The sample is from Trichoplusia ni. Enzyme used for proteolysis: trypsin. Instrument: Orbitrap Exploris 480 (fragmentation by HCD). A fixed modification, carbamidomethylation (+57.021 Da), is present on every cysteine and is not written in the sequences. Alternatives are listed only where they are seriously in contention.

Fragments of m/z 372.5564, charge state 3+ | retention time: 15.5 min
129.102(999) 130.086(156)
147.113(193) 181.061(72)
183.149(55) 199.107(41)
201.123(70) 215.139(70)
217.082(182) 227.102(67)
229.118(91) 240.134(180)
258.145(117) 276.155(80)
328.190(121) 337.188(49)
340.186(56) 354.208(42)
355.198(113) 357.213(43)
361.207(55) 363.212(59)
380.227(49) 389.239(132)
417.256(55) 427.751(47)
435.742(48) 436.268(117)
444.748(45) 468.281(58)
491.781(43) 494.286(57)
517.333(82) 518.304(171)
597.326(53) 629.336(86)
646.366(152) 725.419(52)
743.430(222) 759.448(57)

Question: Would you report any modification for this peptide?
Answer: The answer is no.

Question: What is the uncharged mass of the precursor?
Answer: With 1.00728 as the proton mass, (m/z − 1.00728) × 3 = 1114.647 Da.

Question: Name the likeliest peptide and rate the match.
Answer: KVEIQTNRK, probability 99%

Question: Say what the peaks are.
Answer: 129.102 = y1-H2O; 130.086 = y1-NH3; 147.113 = y1; 340.186 = b3-NH3; 357.213 = b3; 380.227 = y6^2+; 417.256 = y3; 435.742 = y7-H2O^2+; 444.748 = y7^2+; 494.286 = y8^2+; 518.304 = y4; 629.336 = y5-NH3; 646.366 = y5; 759.448 = y6

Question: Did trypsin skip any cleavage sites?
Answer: The sequence shows 2: after K1 and R8.

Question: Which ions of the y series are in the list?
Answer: y1, y3, y4, y5, y6, y7 and y8.